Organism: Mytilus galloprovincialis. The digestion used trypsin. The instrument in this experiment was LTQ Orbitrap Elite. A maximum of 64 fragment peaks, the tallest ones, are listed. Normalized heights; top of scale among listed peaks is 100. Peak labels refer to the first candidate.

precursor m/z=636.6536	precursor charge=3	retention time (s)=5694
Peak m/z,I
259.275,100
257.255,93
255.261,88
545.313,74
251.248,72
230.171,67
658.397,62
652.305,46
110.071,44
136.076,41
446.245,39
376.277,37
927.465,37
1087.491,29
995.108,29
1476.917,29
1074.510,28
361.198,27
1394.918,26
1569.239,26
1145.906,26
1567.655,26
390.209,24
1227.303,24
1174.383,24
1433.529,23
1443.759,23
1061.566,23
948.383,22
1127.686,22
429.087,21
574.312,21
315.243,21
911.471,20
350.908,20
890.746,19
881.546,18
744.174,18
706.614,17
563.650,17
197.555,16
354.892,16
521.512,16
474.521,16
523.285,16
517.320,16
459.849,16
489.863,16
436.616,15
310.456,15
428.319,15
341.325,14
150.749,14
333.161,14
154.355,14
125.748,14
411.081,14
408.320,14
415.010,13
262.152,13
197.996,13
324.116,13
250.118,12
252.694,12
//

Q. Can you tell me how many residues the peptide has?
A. The peptide has 15 residues.

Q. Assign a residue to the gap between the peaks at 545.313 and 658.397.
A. Observed difference: 113.084. Matching residue: leucine or isoleucine (L/I). Residue mass: 113.084.

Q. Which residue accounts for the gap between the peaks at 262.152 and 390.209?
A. Difference 128.057, in line with glutamine (Q) (residue mass 128.059).

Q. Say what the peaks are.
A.
y2 262.152
y3 390.209
y5 652.305
y10 1087.491
b2 446.245
b3 545.313
b4 658.397
a3 517.320
imm(H) 110.071
imm(Y) 136.076
cleaved tag 230.171

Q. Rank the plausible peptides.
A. [TMT6plex]-DTVLYSGPGHFDQSR, probability 99%

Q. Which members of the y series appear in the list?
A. y2, y3, y5 and y10.

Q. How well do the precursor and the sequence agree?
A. Since the calculated m/z is 636.6532, the error works out to +0.7 ppm.

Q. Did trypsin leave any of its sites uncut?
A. Missed cleavages: none.

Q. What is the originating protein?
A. Uncharacterized protein (MGAL_10B055846, A0A8B6FNK9), residues 46 to 60.